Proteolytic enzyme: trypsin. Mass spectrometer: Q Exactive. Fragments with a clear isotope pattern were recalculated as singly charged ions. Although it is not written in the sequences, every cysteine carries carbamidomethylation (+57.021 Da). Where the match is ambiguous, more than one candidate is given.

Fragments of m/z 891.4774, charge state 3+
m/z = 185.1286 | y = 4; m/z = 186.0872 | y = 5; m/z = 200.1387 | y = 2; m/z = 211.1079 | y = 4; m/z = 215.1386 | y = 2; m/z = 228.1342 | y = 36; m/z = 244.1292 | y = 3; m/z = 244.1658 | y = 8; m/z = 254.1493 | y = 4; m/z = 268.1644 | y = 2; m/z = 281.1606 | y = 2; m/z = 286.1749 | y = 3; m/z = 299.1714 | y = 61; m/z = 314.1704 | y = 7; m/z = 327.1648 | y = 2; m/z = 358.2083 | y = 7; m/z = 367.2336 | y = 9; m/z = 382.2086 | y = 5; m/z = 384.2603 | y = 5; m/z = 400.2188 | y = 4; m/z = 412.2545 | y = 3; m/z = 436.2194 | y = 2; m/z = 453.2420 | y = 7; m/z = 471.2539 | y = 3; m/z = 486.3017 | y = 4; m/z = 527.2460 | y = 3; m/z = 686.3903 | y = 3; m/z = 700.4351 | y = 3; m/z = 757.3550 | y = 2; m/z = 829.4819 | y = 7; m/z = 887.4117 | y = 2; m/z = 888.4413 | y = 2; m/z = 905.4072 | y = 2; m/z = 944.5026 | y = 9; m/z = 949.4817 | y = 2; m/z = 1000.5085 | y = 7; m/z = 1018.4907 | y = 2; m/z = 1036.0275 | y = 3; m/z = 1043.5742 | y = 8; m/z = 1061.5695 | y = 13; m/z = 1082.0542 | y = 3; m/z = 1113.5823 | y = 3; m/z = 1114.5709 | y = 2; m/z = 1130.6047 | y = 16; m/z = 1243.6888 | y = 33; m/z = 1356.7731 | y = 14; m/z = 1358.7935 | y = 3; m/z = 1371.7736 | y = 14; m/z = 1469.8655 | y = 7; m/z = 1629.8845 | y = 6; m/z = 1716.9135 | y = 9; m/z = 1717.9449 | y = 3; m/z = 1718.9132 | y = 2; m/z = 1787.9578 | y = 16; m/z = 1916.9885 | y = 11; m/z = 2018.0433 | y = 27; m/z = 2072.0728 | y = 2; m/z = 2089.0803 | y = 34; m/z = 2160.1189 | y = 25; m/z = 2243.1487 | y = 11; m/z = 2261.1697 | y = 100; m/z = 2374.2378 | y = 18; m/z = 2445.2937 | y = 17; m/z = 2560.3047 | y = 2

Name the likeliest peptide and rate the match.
{"INAITAATEASCLILSVDETIKNPK": 0.99}

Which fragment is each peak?
y2	244.1658
y3	358.2083
y4	486.3017
y6	700.4351
y7	829.4819
y8	944.5026
y9	1043.5742
y10	1130.6047
y11	1243.6888
y12	1356.7731
y13	1469.8655
y14	1629.8845
y15	1716.9135
y16	1787.9578
y17	1916.9885
y18	2018.0433
y19	2089.0803
y20	2160.1189
y21	2261.1697
y22	2374.2378
y23	2445.2937
b2	228.1342
b3	299.1714
b4	412.2545
y10-NH3	1113.5823
y19-NH3	2072.0728
y21-H2O	2243.1487
b2-NH3	211.1079
b3-H2O	281.1606
a2	200.1387
a4	384.2603
internal-AI	185.1286
internal-NA	186.0872
internal-IT	215.1386
internal-TAA	244.1292
internal-AIT-H2O	268.1644
internal-AIT	286.1749
internal-NAIT	400.2188